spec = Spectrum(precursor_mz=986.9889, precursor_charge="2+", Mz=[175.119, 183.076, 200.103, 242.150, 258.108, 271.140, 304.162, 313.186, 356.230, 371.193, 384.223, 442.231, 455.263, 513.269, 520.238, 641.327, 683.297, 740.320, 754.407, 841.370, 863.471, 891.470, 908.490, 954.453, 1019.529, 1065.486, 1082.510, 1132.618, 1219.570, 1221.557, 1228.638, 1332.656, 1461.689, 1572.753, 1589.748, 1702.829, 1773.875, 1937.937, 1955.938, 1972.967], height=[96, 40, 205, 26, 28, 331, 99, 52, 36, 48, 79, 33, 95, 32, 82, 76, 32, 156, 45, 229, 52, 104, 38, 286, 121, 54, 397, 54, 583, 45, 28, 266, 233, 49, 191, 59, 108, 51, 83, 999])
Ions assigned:
m/z 1972.967: precursor+
m/z 1219.570: y10+
m/z 1082.510: y9+
m/z 271.140: b3+
m/z 954.453: y8+
m/z 1332.656: y11+
m/z 1461.689: y12+
m/z 841.370: y7+
m/z 200.103: b2+
m/z 1589.748: y13+
m/z 740.320: y6+
m/z 1019.529: b9+
m/z 1773.875: y15+
m/z 891.470: b8+
m/z 304.162: y2+
m/z 175.119: y1+
m/z 520.238: y4+
m/z 384.223: b4+
m/z 641.327: b6+
m/z 1702.829: y14+
m/z 1065.486: y9-NH3+
m/z 1132.618: b10+
m/z 863.471: a8+
m/z 313.186: internal-QAL
m/z 371.193: internal-LQE
m/z 754.407: b7+
m/z 183.076: b2-NH3+
m/z 356.230: a4+
m/z 442.231: internal-ALQE
m/z 683.297: y5+
m/z 258.108: internal-QE
m/z 242.150: internal-LQ
Peptide candidates:
#1 AQALQELHQLTGYSEER, 99%
Modifications: none; Elemental formula: C84H133N25O30; Theoretical neutral mass: 1971.9650 Da; Intensity explained: 92%; Cleavages seen: 14 of 16; Protein: UBX domain-containing protein (BJF96_g6096, A0A2J8FST4); Location: 10-26; Neutral mass: 1971.963 Da; Residues the ladder does not order: A1-Q2, S14-E15

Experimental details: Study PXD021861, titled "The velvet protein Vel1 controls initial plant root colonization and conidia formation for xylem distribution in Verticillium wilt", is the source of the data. Taxon: Verticillium dahliae JR2. Recorded for this sample: strain: JR2; material: mycelium; medium: potato dextrose medium; time: 72 h growth; extract: GFP-Trap affinity pull-down. Proteolytic enzyme: trypsin. The spectra were recorded on Q Exactive HF. Multiply charged fragments may be listed at their singly charged m/z, since the data were charge-deconvoluted.